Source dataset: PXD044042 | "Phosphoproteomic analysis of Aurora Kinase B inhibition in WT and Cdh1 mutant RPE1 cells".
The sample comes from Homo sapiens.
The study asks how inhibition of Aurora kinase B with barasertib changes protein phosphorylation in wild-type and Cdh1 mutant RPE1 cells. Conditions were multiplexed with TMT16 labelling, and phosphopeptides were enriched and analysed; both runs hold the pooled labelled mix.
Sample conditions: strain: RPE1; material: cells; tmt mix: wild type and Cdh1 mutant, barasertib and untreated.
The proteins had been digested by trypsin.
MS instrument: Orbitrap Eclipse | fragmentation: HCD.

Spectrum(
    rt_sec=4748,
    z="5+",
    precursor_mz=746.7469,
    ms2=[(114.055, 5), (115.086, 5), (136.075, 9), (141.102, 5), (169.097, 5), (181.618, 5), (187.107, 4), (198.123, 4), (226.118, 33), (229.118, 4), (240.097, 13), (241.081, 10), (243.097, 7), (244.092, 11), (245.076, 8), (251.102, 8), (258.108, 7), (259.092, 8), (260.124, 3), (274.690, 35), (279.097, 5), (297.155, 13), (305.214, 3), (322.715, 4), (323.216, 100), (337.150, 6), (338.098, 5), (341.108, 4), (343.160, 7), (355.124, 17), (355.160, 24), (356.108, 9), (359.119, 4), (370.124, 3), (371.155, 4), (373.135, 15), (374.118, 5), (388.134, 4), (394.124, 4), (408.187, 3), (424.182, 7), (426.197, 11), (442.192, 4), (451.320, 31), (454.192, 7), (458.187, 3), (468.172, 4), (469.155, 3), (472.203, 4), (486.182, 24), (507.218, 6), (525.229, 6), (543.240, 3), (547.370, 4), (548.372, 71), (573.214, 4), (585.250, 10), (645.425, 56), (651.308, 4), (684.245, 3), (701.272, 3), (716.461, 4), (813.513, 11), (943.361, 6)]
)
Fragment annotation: 451.320 y1 +K[TMTpro]; 548.372 y2 +P; 274.690 y2++; 645.425 y3 +P; 323.216 y3++; 716.461 y4 +A; 813.513 y5 +P; 114.055 b1 +[Acetyl]-A; 243.097 b2 +E; 371.155 b3 +Q; 486.182 b4 +D; 585.250 b5 +V; 943.361 b8 +END; 468.172 b4-H2O; 469.155 b4-NH3; 343.160 a3; 458.187 a4; 141.102 internal AP-CO; 169.097 internal AP; 198.123 internal PQ-CO; 226.118 internal PQ; 229.118 internal VE; 240.097 internal EQ-H2O; 241.081 internal EE-H2O; 244.092 internal QD; 245.076 internal DE; 251.102 internal DY-CO; 258.108 internal EQ; 259.092 internal EE; 279.097 internal DY; 297.155 internal PQA; 337.150 internal EPQ-H2O; 341.108 internal END-H2O; 355.124 internal EQD-H2O; 355.160 internal EPQ; 356.108 internal DEE-H2O; 359.119 internal END; 370.124 internal EEE-H2O; 373.135 internal EQD; 374.118 internal DEE; 388.134 internal EEE; 394.124 internal DYD; 426.197 internal EPQA; 442.192 internal PQES; 472.203 internal EQDV; 543.240 internal PQEST; 651.308 internal PQAPQE; 136.075 imm(Y); 305.214 cleaved tag
Best hit: [Acetyl]-AEQDVENDLLDYDEEEEPQAPQESTPAPPK[TMTpro]
Confidence: high
Modified residues: acetylation on the N-terminus and a TMTpro tag on K30
Theoretical neutral mass: 3728.7026 Da
Precursor mass error: -1.2 ppm
Share of listed intensity explained: 91%
Stretches of unproven order: E6-D8, L9-T25